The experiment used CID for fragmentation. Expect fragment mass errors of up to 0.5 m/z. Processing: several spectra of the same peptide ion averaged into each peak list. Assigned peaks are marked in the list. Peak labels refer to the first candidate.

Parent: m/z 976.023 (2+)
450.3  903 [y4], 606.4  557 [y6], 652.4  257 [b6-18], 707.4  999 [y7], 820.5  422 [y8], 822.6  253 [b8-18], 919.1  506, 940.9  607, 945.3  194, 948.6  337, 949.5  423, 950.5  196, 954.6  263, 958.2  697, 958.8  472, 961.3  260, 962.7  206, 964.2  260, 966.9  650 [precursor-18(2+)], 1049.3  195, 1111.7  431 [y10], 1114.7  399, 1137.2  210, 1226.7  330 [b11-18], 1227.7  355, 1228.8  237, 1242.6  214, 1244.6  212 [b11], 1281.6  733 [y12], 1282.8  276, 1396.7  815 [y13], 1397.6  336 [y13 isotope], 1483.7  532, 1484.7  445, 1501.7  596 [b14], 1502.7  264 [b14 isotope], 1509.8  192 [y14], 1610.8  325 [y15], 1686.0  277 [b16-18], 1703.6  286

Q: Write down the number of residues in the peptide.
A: 18 residues long.

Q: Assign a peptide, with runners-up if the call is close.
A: QLVTIDGLQYITGVSDTK
Posterior probability: 99%

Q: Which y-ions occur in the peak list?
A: y4, y6, y7, y8, y10, y12, y13, y14 and y15.

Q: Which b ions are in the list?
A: b11 and b14.

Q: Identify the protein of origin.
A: Zinc finger CCCH domain-containing protein C337.12 (SPBC337.12, O74823), residues 149 to 166.